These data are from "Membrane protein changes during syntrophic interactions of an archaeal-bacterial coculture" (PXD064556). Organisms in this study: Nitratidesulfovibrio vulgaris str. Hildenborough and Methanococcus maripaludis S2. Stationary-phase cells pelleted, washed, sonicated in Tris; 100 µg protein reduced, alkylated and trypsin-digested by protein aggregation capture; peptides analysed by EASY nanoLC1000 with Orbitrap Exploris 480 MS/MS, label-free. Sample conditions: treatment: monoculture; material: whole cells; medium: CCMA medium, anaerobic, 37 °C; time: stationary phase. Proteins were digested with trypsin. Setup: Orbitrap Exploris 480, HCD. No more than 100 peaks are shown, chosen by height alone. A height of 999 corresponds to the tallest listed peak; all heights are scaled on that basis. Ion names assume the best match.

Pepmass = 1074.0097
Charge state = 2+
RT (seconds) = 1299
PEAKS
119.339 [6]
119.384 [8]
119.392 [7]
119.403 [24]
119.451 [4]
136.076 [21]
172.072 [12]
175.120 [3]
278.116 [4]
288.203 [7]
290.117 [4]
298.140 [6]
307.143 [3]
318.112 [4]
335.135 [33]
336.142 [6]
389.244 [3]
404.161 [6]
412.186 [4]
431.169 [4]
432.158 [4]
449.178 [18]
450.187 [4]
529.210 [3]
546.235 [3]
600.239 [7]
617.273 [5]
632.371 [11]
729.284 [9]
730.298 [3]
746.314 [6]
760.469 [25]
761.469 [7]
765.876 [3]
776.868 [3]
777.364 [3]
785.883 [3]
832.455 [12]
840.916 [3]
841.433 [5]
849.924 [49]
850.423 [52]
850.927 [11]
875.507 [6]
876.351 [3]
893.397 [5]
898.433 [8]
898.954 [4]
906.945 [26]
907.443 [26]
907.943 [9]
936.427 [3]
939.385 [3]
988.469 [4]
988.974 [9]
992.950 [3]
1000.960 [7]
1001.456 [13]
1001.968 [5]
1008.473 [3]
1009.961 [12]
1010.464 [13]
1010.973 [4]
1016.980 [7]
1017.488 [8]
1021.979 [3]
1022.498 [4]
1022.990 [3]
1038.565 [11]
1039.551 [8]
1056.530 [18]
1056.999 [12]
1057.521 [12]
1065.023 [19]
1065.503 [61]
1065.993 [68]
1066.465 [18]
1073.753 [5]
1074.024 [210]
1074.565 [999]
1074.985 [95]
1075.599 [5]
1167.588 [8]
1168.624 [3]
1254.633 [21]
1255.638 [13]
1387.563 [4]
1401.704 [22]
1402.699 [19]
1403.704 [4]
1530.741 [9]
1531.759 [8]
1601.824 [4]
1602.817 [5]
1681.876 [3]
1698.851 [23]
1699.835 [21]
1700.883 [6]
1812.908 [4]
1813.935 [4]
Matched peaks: 389.24: y3+, 632.37: y5+, 760.47: y6+, 875.51: y7+, 1038.57: y8+, 1167.59: y9+, 1254.63: y10+, 1401.70: y11+, 1530.74: y12+, 765.88: y12++, 1698.85: y14+, 849.92: y14++, 1812.91: y15+, 906.95: y15++, 988.47: y16++, 1016.98: y17++, 172.07: b2+, 335.14: b3+, 449.18: b4+, 546.24: b5+, 617.27: b6+, 746.31: b7+, 893.40: b8+, 1387.56: b12+, 936.43: b16++, 1000.96: b17++, 840.92: y14-H2O++, 898.43: y15-NH3++, 1008.47: y17-NH3++, 318.11: b3-NH3+, 431.17: b4-H2O+, 432.16: b4-NH3+, 529.21: b5-NH3+, 600.24: b6-NH3+, 729.28: b7-NH3+, 876.35: b8-NH3+, 307.14: a3+, 1065.02: prec-H2O++, 1065.50: prec-NH3++, 278.12: int YN, 298.14: int PAE, 412.19: int NPAE, 136.08: imm(Y), 336.14: b3+ isotope, 761.47: y6+ isotope, 850.42: y14++ isotope, 850.93: y14++ 2nd isotope, 907.44: y15++ isotope, 907.94: y15++ 2nd isotope, 1001.46: b17++ isotope, 1017.49: y17++ isotope, 1255.64: y10+ isotope, 1402.70: y11+ isotope, 1403.70: y11+ 2nd isotope
Shortlist:
#1 NGYNPAEFSEYDKSRLEK (very high, 99%)
Mods: none
Chemical formula: C94H139N25O33
Error: +3.8 ppm
Explained intensity: 28%
Bond coverage: 16 of 17
Source protein: Lysine--tRNA ligase (lysS, P0CW67)
Location: 405-422
Neutral mass: 2146.005 Da
Order taken from the database: S14-R15